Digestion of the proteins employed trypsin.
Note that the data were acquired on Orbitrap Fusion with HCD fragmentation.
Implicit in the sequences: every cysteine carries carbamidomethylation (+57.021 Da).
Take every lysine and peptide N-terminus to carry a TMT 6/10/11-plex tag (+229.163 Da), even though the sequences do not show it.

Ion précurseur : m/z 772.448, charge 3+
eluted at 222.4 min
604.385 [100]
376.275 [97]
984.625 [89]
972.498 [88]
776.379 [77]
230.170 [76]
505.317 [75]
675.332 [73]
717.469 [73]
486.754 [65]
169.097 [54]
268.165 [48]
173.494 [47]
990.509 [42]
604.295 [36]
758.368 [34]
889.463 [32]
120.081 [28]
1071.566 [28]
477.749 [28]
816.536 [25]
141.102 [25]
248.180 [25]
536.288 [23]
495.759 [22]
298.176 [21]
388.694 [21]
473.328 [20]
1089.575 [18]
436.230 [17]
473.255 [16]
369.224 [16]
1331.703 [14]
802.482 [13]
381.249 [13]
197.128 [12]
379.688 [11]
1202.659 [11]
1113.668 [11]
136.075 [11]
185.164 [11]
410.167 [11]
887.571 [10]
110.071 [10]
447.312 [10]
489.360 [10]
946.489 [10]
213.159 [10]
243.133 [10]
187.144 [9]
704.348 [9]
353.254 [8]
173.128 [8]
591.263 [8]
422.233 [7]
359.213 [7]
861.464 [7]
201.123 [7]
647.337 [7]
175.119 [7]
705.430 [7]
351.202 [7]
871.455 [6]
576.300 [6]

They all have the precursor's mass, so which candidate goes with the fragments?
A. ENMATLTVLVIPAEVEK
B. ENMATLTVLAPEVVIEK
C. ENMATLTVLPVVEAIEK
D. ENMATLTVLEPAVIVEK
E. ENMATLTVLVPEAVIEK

(D)

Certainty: secure, 99%
Peak labels:
141.10: int. PA-CO
169.10: int. PA
173.13: int. TV-CO
185.16: int. VL-CO
201.12: int. TV
213.16: int. VL
230.17: cleaved tag
243.13: int. LE
268.17: int. PAV
359.21: b1
376.28: y1
381.25: int. PAVI
473.26: b2
505.32: y2
576.30: a3
604.30: b3
604.39: y3
647.34: a4
675.33: b4
705.43: y11-NH3^2
717.47: y4
758.37: b5-H2O
776.38: b5
816.54: y5
861.46: a6
871.46: b6-H2O
887.57: y6
889.46: b6
972.50: b7-H2O
984.63: y7
990.51: b7
1071.57: b8-H2O
1089.58: b8
1113.67: y8
1202.66: b9
1331.70: b10